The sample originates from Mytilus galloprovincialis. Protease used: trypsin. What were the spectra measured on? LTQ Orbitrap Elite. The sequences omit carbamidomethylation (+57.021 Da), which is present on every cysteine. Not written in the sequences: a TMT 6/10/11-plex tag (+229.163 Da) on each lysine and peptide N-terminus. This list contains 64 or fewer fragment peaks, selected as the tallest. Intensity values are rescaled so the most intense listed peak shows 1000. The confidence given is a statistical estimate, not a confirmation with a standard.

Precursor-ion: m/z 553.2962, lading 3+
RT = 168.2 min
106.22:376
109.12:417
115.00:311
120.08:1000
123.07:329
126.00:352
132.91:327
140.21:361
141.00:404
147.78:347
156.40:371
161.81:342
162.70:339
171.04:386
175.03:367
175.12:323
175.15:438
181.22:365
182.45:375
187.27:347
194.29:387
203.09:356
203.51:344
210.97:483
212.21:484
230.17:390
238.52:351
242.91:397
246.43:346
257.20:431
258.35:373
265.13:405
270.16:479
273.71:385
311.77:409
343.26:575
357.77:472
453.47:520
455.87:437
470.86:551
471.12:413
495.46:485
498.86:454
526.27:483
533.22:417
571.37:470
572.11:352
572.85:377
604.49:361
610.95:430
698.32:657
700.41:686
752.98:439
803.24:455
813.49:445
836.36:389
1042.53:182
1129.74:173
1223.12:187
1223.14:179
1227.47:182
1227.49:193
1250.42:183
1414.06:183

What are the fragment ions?
imm(F) at 120.08; y1 at 175.12; cleaved tag at 230.17; b1 at 343.26; y4 at 526.27; b3 at 571.37; y6 at 698.32; b4 at 700.41; b5 at 813.49

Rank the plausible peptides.
LIDELFGDVHDR, probability 99%

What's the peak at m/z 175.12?
The signal at m/z 175.12 is annotated y1: the last residue (R), charge 1+.

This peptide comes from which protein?
Myosin VII (MGAL_10B076755, A0A8B6H951), residues 945 to 956.

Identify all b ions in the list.
b1, b3, b4 and b5.

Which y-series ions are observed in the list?
y1, y4 and y6.